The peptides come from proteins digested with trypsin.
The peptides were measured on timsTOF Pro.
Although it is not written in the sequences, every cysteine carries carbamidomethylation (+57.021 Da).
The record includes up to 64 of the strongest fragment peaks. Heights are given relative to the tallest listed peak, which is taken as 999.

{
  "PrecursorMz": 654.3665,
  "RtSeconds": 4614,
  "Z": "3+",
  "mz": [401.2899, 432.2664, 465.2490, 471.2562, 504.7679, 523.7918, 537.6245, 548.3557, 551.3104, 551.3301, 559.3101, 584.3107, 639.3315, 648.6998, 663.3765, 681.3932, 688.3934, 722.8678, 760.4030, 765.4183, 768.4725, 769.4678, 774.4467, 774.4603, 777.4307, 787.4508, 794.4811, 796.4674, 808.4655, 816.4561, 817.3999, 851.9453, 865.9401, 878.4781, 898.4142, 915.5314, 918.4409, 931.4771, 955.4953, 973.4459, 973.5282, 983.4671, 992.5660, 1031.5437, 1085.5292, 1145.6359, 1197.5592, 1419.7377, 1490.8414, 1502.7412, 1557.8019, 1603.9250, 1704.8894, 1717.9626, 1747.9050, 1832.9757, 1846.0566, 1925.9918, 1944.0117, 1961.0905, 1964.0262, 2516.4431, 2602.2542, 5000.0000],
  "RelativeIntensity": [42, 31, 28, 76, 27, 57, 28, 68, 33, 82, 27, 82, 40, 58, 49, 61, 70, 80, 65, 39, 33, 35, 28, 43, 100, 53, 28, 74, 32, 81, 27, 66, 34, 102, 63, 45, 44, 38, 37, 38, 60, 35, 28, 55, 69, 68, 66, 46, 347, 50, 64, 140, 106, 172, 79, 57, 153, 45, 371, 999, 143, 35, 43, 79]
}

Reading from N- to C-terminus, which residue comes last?
That is lysine (K).

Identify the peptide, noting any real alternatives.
{"DKNIPILHDVADVVWVK": "99%"}

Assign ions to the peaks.
y(3): 432.27
int(LHDV): 465.25
b(4): 471.26
b(9) 2+: 523.79
y(10) 2+: 584.31
precursor-NH3 3+: 648.70
b(6)-H2O: 663.38
b(6): 681.39
y(12)-H2O 2+: 688.39
b(14) 2+: 765.42
b(7): 794.48
y(7): 816.46
y(8): 915.53
b(10): 1145.64
y(13): 1490.84
y(14): 1603.93
y(15): 1717.96
y(16): 1846.06
precursor: 1961.09

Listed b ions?
b4, b6, b7, b9, b10 and b14.